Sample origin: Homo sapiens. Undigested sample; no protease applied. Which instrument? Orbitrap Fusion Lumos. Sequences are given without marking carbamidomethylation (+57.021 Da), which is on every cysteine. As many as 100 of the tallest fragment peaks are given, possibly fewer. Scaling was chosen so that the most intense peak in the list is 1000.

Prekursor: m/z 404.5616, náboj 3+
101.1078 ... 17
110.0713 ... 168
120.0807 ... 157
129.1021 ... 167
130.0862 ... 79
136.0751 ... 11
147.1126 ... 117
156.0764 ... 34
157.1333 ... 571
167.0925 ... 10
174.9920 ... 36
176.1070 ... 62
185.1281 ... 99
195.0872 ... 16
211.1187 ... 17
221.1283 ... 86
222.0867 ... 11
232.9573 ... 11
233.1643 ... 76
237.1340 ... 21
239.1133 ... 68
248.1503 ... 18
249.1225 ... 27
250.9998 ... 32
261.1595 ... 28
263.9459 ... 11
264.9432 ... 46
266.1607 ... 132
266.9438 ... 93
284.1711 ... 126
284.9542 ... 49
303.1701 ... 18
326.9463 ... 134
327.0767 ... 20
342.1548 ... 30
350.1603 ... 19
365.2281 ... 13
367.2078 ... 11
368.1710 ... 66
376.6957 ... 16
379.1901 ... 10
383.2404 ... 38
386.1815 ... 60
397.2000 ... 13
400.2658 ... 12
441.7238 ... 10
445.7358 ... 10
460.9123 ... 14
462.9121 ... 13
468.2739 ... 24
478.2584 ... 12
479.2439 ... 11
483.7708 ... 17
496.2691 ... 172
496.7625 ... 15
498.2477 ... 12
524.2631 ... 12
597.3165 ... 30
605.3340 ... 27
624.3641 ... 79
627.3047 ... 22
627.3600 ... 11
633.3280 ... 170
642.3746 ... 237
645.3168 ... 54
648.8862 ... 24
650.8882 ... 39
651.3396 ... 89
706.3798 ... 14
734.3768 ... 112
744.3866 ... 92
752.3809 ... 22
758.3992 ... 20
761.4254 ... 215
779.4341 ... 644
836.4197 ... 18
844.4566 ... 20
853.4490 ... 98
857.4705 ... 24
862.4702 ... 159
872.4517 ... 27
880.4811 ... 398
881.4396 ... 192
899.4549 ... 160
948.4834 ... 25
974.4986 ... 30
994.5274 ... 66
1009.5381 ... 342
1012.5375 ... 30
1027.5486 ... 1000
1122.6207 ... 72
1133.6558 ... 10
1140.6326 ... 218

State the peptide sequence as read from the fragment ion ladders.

The 3+ precursor ion, m/z 404.5616, has neutral mass 1210.663 Da.

y ladder as read from the C-terminus, with water plus a proton (19.018) as the base:
y1 147.1126: +128.0948 = K
y2 284.1711: +137.0585 = H
y3 383.2404: +99.0693 = V
y5 642.3746: +259.1342 = a gap that could be K + M
y6 779.4341: +137.0595 = H
y7 880.4811: +101.0470 = T
y8 1027.5486: +147.0675 = F
y9 1140.6326: +113.0840 = L/I
From: last y ion; to: whole peptide (MH+); difference: 71.04 = A

Sequence with mass gaps: ALFTH[259.1342]VHK. Mass does not tell L from I, so L stands for either.

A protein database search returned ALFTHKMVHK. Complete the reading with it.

Gap 259.1342 -> KM (259.135)
Peptide mass: 1210.664 Da (calculated).

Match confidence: confident, 99%
Peak assignments: y1 = 147.1126, y2 = 284.1711, y3 = 383.2404, y5 = 642.3746, y6 = 779.4341, y7 = 880.4811, y8 = 1027.5486, y9 = 1140.6326, b2 = 185.1281, y1-H2O = 129.1021, y1-NH3 = 130.0862, y2-H2O = 266.1607, y3-H2O = 365.2281, y4-H2O = 496.2691, y7-H2O = 862.4702, y8-H2O = 1009.5381, y9-H2O = 1122.6207, a2 = 157.1333, int TH-CO = 211.1187, int FT-CO = 221.1283, int LF-CO = 233.1643, int VH = 237.1340, int TH = 239.1133, int FT = 249.1225, int LF = 261.1595, int THK = 367.2078, int FTH-H2O = 368.1710, int FTH = 386.1815, int HKM = 397.2000, int THKM = 498.2477, K immonium = 101.1078, H immonium = 110.0713, F immonium = 120.0807